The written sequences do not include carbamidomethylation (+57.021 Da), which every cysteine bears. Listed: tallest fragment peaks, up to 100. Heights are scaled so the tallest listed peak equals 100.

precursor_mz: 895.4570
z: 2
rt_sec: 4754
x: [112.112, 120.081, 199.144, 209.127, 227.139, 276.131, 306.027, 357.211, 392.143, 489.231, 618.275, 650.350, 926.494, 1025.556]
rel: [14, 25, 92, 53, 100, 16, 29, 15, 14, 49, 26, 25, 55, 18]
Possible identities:
#1 [Delta:H(2)C(2)]-ISFDEFVYIFQEVK (confidence 0.40)
Observed mass: 1788.899 Da
Peaks accounted for: [(112.112, "a1"), (120.081, "immonium F"), (199.144, "a2"), (209.127, "b2-H2O"), (227.139, "b2"), (276.131, "FQ internal"), (357.211, "y3-H2O"), (392.143, "FDE internal"), (489.231, "b4"), (618.275, "b5"), (650.350, "y5"), (926.494, "y7"), (1025.556, "y8")]

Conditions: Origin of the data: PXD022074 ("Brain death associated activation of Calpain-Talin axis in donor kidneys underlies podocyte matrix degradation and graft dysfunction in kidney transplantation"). Origin (species): Homo sapiens. Experimental condition: run type: fraction series; material: kidney cortex biopsy, pooled; fraction: gel slice 11. The digesting enzyme was trypsin. The instrument in this experiment was Q Exactive HF.